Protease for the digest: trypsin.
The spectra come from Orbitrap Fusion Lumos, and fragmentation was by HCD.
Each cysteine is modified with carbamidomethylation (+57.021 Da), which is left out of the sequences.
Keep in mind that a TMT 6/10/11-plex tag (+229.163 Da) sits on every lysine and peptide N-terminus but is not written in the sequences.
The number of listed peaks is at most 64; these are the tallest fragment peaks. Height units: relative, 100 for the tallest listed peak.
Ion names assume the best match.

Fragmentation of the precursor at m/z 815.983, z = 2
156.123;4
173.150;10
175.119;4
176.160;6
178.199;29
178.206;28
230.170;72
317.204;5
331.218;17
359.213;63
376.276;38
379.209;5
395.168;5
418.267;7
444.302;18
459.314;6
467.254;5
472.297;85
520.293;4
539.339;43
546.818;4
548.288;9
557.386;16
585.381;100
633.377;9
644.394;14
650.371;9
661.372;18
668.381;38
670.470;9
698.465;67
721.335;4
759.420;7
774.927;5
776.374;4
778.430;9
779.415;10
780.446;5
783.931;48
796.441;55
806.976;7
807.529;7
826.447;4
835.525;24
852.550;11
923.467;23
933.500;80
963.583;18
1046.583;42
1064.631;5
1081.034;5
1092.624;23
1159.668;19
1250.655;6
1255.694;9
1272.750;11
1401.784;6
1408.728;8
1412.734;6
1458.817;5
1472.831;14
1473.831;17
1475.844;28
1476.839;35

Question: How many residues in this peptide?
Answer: The peptide is 9 residues long.

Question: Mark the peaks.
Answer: 376.276 (y1 +K); 539.339 (y2 +Y); 668.381 (y3 +E); 796.441 (y4 +Q); 933.500 (y5 +H); 467.254 (y5²⁺); 1046.583 (y6 +I); 1159.668 (y7 +I); 1272.750 (y8 +L); 359.213 (b1 +E); 472.297 (b2 +L); 585.381 (b3 +I); 698.465 (b4 +I); 835.525 (b5 +H); 418.267 (b5²⁺); 963.583 (b6 +Q); 1092.624 (b7 +E); 546.818 (b7²⁺); 1255.694 (b8 +Y); 650.371 (y3-H2O); 778.430 (y4-H2O); 779.415 (y4-NH3); 331.218 (a1); 444.302 (a2); 557.386 (a3); 670.470 (a4); 807.529 (a5); 1064.631 (a7); 806.976 (p-H2O²⁺); 379.209 (internal IHQ); 395.168 (internal HQE); 230.170 (intact tag)

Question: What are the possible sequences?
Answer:
  ELIIHQEYK: 99%

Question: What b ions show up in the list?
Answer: b1, b2, b3, b4, b5, b6, b7 and b8.

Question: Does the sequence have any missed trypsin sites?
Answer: Missed sites: 0.

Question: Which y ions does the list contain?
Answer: y1, y2, y3, y4, y5, y6, y7 and y8.

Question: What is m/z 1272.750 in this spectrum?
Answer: The signal at m/z 1272.750 corresponds to y8, namely the last 8 residues (LIIHQEYK), charge 1+.